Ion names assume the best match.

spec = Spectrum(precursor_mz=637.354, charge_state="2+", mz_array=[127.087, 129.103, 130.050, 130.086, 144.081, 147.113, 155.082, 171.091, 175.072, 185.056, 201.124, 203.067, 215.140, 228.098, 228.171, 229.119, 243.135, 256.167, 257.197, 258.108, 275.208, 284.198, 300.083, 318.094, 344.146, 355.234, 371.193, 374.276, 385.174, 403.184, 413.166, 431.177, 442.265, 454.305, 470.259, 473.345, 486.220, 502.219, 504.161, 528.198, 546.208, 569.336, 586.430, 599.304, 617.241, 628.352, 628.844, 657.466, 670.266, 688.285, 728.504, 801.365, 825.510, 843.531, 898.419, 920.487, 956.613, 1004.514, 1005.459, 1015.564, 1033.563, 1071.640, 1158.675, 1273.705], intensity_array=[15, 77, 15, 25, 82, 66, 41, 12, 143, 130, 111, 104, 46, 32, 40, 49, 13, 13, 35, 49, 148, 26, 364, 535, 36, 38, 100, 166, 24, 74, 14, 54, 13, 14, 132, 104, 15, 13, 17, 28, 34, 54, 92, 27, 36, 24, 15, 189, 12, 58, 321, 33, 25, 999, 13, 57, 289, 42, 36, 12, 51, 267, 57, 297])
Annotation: 129.103: y(1)-H2O, 130.086: y(1)-NH3, 147.113: y(1), 175.072: a(2), 185.056: b(2)-H2O, 201.124: internal DI-CO, 203.067: b(2), 228.171: internal VK, 229.119: internal DI, 256.167: internal AAL, 257.197: y(2)-H2O, 258.108: internal DAA, 275.208: y(2), 284.198: internal ALV, 300.083: b(3)-H2O, 318.094: b(3), 344.146: internal DID, 355.234: internal AALV, 371.193: internal IDAA, 374.276: y(3), 403.184: a(4), 413.166: b(4)-H2O, 431.177: b(4), 473.345: y(4), 528.198: b(5)-H2O, 546.208: b(5), 586.430: y(5), 617.241: b(6), 628.352: precursor-H2O++, 628.844: precursor-NH3++, 657.466: y(6), 670.266: b(7)-H2O, 688.285: b(7), 728.504: y(7), 801.365: b(8), 843.531: y(8), 956.613: y(9), 1071.640: y(10), 1158.675: y(11), 1273.705: precursor
Peptide: DSDIDAALVVKK 99%
Modified residues: none; Elemental formula: C55H96N14O20; Calculated monoisotopic mass: 1272.6925 Da; Intensity explained: 87%; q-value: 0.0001

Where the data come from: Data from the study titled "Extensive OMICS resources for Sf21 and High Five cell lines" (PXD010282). The study covers Spodoptera frugiperda and Trichoplusia ni. Sample conditions: strain: High Five; material: cells; extract: tryptic peptides, high pH reversed-phase prefractionated; method: MaxQuant Andromeda peak list, HCD FTMS. Enzymatic digestion was performed using trypsin. The software merged each recognised isotope cluster into one peak at charge 1.